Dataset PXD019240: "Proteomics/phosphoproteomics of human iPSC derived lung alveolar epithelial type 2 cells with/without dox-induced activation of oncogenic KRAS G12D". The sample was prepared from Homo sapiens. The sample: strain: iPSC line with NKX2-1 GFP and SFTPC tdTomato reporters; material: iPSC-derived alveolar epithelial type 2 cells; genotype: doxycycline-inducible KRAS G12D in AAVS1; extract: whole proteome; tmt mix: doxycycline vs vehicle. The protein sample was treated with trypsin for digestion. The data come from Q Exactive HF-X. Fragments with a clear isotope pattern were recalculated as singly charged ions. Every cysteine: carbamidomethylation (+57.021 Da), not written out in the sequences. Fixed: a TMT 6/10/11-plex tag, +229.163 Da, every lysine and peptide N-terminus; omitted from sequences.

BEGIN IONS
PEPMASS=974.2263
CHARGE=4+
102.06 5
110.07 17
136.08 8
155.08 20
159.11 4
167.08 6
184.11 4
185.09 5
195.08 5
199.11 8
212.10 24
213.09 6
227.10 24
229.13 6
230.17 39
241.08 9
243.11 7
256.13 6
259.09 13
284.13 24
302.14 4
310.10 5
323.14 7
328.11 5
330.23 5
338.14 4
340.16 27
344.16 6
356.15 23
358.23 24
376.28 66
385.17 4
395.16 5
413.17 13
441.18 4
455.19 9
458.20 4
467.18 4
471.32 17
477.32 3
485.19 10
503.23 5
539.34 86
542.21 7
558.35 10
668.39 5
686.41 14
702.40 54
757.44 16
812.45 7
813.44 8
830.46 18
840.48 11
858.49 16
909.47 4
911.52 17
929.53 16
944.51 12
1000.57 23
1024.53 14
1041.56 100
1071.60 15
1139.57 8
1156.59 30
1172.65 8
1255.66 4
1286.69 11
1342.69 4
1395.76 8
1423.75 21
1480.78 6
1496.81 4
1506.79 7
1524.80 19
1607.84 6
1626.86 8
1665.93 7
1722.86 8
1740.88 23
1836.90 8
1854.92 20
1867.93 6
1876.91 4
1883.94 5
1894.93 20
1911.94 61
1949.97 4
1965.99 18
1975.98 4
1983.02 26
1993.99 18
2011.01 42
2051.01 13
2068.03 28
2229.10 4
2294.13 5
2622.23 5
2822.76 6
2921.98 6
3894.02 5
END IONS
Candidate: QLSQATAAATNHTTDNGVGPEEESVDPNQYYK (99%)
Modifications: only the fixed ones; Chemical formula: C160[13C]8H259N43[15N]2O61; Theoretical neutral mass: 3892.8757 Da; Error: +0.1 ppm; Intensity explained: 89%; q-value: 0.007; Protein: Lysine--tRNA ligase (KARS1, Q15046); Position in protein: 47-78; Protein's organism: Homo sapiens
Labelled peaks: 102.06 = imm(E); 110.07 = imm(H); 136.08 = imm(Y); 155.08 = internal GP; 184.11 = internal PN-CO; 185.09 = internal DP-CO; 199.11 = internal PE-CO; 212.10 = internal PN; 213.09 = internal DP; 227.10 = internal PE; 230.17 = tag ion; 241.08 = internal EE-H2O; 243.11 = internal NQ; 259.09 = internal EE; 284.13 = internal GPE; 302.14 = internal SVD; 330.23 = a1; 338.14 = internal PEE-H2O; 340.16 = internal HTT; 356.15 = internal PEE; 358.23 = b1; 376.28 = y1; 413.17 = internal GPEE; 455.19 = internal HTTD; 471.32 = b2; 485.19 = internal PEEE; 503.23 = internal PNQY; 539.34 = y2; 558.35 = b3; 668.39 = b4-H2O; 686.41 = b4; 702.40 = y3; 757.44 = b5; 812.45 = y4-H2O; 813.44 = b14++; 830.46 = y4; 840.48 = b6-H2O; 858.49 = b6; 911.52 = b7-H2O; 929.53 = b7; 944.51 = y5; 1000.57 = b8; 1024.53 = y6-NH3; 1041.56 = y6; 1071.60 = b9; 1139.57 = y7-NH3; 1156.59 = y7; 1172.65 = b10; 1255.66 = y8; 1286.69 = b11; 1342.69 = y9; 1395.76 = a12; 1423.75 = b12; 1496.81 = a13; 1506.79 = b13-H2O; 1524.80 = b13; 1607.84 = b14-H2O; 1722.86 = b15-H2O; 1740.88 = b15; 1836.90 = b16-H2O; 1854.92 = b16; 1883.94 = a17; 1894.93 = b17-NH3; 1911.94 = b17; 1983.02 = a18; 1993.99 = b18-NH3; 2011.01 = b18; 2051.01 = b19-NH3; 2068.03 = b19; 2294.13 = b21; 2622.23 = b24-NH3